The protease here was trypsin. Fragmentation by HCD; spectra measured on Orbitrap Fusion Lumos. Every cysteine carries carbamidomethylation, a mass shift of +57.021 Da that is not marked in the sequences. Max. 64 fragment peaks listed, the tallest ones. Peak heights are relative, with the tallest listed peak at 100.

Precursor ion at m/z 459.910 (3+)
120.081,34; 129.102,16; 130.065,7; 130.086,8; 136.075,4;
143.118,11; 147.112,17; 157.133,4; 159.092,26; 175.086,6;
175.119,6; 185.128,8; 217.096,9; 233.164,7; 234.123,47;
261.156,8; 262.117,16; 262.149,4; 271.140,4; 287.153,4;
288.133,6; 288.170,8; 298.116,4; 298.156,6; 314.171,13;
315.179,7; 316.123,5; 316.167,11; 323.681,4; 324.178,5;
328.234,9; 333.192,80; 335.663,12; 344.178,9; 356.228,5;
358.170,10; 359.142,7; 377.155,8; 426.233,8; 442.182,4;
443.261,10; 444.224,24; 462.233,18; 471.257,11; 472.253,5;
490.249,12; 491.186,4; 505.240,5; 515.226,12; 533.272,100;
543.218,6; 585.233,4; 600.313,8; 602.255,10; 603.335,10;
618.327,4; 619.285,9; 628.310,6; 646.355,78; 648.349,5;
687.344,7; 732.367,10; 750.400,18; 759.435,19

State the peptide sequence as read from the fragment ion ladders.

Since the precursor at m/z 459.910 has charge 3+, its neutral mass is 1376.708 Da.

In the y series, reading runs from the C-terminus and begins at water plus a proton (19.018):
y1 147.112: +128.094 = K
y2 333.192: +186.080 = W
y3 462.233: +129.041 = E
y4 533.272: +71.039 = A
y5 646.355: +113.083 = L/I
y6 759.435: +113.080 = L/I
Subtracting the last y ion from MH+: 618.28 = an open gap

b ladder, starting at 1.007 for a proton, read from the N-terminus:
b2 262.117: +261.110 = a gap consistent with F + N
b(n) 619.285: +357.168 = an open gap
b(n) 732.367: +113.082 = L/I

The steps fix [261.110][357.168]LLAEWK, where a mass stands for residues that they leave open. Each L may be isoleucine.

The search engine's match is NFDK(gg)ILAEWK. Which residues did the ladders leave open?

261.110 = NF (calculated 261.111)
357.168 = DK(gg) (calculated 357.165)
The whole peptide comes to 1376.709 Da, against 1376.708 measured.

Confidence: very high
Fragment ions: 533.272 (y4) | 333.192 (y2) | 646.355 (y5) | 234.123 (a2) | 120.081 (imm F) | 159.092 (imm W) | 444.224 (y3-H2O) | 759.435 (y6) | 462.233 (y3) | 147.112 (y1) | 262.117 (b2) | 129.102 (y1-H2O) | 314.171 (internal LAE) | 316.167 (y2-NH3) | 471.257 (internal DK(gg)I) | 358.170 (b5-NH3++) | 732.367 (b5) | 602.255 (b4-NH3) | 328.234 (internal K(gg)I-CO) | 619.285 (b4) | 185.128 (internal LA) | 130.086 (y1-NH3) | 315.179 (y2-H2O) | 505.240 (internal FDK(gg)) | 356.228 (internal K(gg)I) | 157.133 (internal LA-CO) | 618.327 (internal FDK(gg)I) | 323.681 (y5++)